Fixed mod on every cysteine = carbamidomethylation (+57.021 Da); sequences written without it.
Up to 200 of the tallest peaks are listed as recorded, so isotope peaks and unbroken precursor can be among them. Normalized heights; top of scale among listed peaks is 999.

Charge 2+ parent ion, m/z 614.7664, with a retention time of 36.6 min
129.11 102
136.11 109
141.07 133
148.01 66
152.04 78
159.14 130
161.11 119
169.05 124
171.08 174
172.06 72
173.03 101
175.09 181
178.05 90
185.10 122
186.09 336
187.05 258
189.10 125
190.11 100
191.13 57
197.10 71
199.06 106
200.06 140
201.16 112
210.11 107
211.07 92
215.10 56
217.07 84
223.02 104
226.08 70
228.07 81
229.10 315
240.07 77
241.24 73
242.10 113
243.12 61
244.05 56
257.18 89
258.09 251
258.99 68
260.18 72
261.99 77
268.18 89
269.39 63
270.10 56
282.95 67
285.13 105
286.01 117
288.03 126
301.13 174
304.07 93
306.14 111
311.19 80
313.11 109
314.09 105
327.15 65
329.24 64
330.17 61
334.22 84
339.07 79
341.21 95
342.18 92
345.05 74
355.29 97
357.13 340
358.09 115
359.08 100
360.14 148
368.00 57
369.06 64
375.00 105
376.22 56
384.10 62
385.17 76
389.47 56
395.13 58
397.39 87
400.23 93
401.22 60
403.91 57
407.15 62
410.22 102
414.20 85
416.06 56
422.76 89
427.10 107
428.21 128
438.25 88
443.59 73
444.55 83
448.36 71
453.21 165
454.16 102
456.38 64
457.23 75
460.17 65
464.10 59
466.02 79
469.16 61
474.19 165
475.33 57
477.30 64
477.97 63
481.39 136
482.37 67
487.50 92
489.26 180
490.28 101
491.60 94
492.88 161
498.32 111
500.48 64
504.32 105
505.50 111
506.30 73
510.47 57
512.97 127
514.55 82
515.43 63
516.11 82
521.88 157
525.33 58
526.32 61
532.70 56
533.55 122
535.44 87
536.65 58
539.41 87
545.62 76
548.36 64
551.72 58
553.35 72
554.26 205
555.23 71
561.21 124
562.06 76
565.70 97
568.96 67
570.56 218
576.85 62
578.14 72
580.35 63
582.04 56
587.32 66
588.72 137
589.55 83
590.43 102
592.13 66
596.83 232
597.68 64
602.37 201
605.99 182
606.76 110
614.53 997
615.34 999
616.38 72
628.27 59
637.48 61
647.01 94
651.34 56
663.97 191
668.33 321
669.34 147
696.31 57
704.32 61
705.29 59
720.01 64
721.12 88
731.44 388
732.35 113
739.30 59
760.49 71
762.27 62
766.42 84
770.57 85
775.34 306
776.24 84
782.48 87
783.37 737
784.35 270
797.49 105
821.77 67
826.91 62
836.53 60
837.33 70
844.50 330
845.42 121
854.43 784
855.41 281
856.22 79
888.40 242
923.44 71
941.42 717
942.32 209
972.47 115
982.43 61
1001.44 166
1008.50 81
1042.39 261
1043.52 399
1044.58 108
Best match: ADTSADNTFMR, 0.99
Chemical formula: C49H77N15O20S; Monoisotopic mass: 1227.5190 Da; Backbone bonds with an ion: 9 of 10; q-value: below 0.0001; Precursor neutral mass: 1227.518 Da
Peak annotations: {"175.09": "y1", "306.14": "y2", "453.21": "y3", "554.26": "y4", "668.33": "y5", "783.37": "y6", "854.43": "y7", "941.42": "y8", "1042.39": "y9", "288.03": "b3", "561.21": "b6", "651.34": "y5-NH3", "169.05": "b2-H2O", "270.10": "b3-H2O", "357.13": "b4-H2O", "159.14": "a2", "260.18": "a3", "605.99": "prec-H2O++", "358.09": "b4-H2O 13C", "555.23": "y4 13C", "669.34": "y5 13C", "784.35": "y6 13C", "855.41": "y7 13C", "942.32": "y8 13C"}

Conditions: The peptides come from proteins digested with trypsin. Peptides were fragmented with HCD and the spectra were recorded on Orbitrap Fusion. Fragment m/z values are accurate only to about 0.5.